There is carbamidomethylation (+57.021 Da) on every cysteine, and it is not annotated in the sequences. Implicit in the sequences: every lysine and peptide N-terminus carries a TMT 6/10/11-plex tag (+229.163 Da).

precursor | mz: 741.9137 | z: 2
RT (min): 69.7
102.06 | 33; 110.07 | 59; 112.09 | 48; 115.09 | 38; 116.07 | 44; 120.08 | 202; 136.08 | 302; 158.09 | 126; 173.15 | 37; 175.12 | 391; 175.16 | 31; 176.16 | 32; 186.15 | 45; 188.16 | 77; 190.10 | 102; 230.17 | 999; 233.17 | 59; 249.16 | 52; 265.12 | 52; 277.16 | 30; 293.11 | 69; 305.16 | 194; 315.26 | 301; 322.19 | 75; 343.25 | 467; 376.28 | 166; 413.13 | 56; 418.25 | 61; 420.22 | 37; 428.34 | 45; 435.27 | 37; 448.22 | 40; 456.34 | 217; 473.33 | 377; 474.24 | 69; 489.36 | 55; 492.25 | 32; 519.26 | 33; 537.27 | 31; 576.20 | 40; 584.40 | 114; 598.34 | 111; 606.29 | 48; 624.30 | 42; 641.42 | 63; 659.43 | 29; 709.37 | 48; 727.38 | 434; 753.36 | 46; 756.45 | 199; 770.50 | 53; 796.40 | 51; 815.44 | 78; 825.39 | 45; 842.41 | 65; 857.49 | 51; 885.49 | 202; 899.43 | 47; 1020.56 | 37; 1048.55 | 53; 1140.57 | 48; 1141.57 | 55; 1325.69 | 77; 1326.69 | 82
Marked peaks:
  175.12 y_1
  322.19 y_2
  435.27 y_3
  598.34 y_4
  727.38 y_5
  1140.57 y_9
  343.25 b_1
  456.34 b_2
  756.45 b_5
  885.49 b_6
  1048.55 b_7
  158.09 y_1-NH3
  305.16 y_2-NH3
  418.25 y_3-NH3
  709.37 y_5-H2O
  315.26 a_1
  428.34 a_2
  857.49 a_6
  1020.56 a_7
  249.16 internal YI-CO
  265.12 internal EY-CO
  277.16 internal YI
  293.11 internal EY
  102.06 immonium E
  112.09 immonium R-NH3
  120.08 immonium F
  136.08 immonium Y
  230.17 whole tag
  1141.57 y_9 isotope
Sequences that fit:
  LIEGNEYIFR 0.50
  LLEGNEYIFR 0.50

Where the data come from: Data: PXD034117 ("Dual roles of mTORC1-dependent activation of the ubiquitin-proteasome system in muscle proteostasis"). Sample species: Mus musculus. The proteins underwent trypsin digestion. The mass spectrometer used for acquisition was Q Exactive HF.